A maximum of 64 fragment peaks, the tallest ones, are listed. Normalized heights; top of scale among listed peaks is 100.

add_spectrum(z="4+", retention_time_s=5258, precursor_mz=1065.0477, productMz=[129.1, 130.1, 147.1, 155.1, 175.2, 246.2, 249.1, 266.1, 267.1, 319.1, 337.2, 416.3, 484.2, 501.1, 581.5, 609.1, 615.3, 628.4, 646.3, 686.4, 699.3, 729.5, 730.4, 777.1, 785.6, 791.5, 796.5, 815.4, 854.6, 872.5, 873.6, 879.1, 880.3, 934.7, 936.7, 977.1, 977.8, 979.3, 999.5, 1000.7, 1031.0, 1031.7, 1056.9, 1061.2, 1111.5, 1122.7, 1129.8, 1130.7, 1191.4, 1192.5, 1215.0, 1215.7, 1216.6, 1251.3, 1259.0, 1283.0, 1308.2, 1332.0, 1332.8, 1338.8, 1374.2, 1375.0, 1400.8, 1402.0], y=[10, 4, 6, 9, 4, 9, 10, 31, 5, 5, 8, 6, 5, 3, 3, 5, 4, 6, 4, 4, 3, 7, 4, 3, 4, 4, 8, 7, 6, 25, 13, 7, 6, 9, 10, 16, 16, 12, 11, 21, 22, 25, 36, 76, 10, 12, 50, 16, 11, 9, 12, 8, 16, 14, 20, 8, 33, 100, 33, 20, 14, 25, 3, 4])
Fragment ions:
y1 +K	147.1
y2 +V	246.2
y4 +AV	416.3
y6 +TE	646.3
y8 +PE	872.5
y9(2+) +K	501.1
y11 +SE	1216.6
y11(2+)	609.1
y16(2+)	880.3
y21(3+)	796.5
y22(2+) +D	1251.3
y24(2+) +WL	1400.8
y31(3+)	1191.4
y33(3+) +MA	1259.0
y36(3+) +QAF	1374.2
b2 +HQ	266.1
b3 +A	337.2
b4 +F	484.2
b5 +M	615.3
b6 +A	686.4
b7 +E	815.4
b9 +LA	999.5
b13(2+)	729.5
b15(2+) +WL	879.1
b16(2+) +D	936.7
b18(2+) +KI	1056.9
b25(3+)	977.1
y1-H2O	129.1
y6-H2O	628.4
y8-H2O	854.6
b2-NH3	249.1
b3-H2O	319.1
y9 or b17(2+)	1000.7
y10 or y20(2+)	1129.8
y8 M+1	873.6
Leading candidate: HQAFMAELASNKEWLDKIEKEGMQLISEKPETEAVVK
Confidence: 99%
Formula: C188H302N48O60S2
Matched intensity: 46%
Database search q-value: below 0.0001
Protein match: Spectrin beta chain, non-erythrocytic 1 (Sptbn1, Q62261)
Location: 1316-1352
Species: Mus musculus
Stretches of unproven order: L8-A9, S10-E13, W14-L15, K17-I18, E19-E21, G22-L25, S27-E28, P30-E31, T32-E33, A34-V35

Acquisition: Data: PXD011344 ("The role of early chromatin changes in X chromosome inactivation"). Sample organism: Mus musculus. The sample: strain: TX1072 female embryonic stem cell line or derived clone; material: embryonic stem cell nuclear extract; extract: anti-FLAG immunoprecipitation, on-bead digest. enzyme=trypsin. The peptide ions were fragmented by HCD; the mass spectrometer was Orbitrap Fusion. Fragment m/z values are accurate only to about 0.5.